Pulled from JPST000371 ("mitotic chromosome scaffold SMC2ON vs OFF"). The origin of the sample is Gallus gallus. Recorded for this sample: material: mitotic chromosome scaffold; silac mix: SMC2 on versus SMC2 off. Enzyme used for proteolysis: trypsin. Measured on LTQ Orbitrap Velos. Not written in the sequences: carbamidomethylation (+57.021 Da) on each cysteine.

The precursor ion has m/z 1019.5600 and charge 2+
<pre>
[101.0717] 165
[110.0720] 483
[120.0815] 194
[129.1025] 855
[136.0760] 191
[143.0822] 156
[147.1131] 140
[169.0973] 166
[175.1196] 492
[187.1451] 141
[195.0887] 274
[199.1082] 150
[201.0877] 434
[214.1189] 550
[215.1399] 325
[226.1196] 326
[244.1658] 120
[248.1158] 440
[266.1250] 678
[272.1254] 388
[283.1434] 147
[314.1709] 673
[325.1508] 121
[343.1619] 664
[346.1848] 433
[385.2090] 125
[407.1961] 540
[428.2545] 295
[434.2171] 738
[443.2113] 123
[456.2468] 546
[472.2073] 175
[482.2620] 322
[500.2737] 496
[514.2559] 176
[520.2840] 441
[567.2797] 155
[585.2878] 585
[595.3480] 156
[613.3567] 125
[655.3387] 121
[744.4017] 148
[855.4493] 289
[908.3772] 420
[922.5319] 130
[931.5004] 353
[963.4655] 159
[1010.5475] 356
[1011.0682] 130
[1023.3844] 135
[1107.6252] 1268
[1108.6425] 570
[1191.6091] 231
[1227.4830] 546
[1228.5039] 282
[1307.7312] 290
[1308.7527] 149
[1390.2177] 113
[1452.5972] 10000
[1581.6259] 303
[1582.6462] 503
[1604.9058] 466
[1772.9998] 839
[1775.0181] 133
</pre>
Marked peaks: immonium Q at 101.0717, immonium H at 110.0720, y1 at 175.1196, b2 at 195.0887, int AAA at 214.1189, int GAP at 226.1196, b3-18 at 248.1158, b3 at 266.1250, b5 at 434.2171, y13-17^2+ at 595.3480, y20^2+ at 922.5319, b10 at 931.5004, prec-18^2+ at 1010.5475, prec-17^2+ at 1011.0682, y12 at 1107.6252, y14 at 1307.7312, y17 at 1604.9058, y19 at 1772.9998
First choice: HGAPAPTVTVPAPQAAAAAALR [0.90]
Modified residues: none; Molecular formula: C90H148N28O26; Theoretical neutral mass: 2037.1120 Da; Precursor mass error: -3.2 ppm; Cleavages seen: 6 of 21; Protein's organism: Gallus gallus; Residues the ladder does not order: H1-G2, P4-A5, P6-V8, T9-V10, P11-L21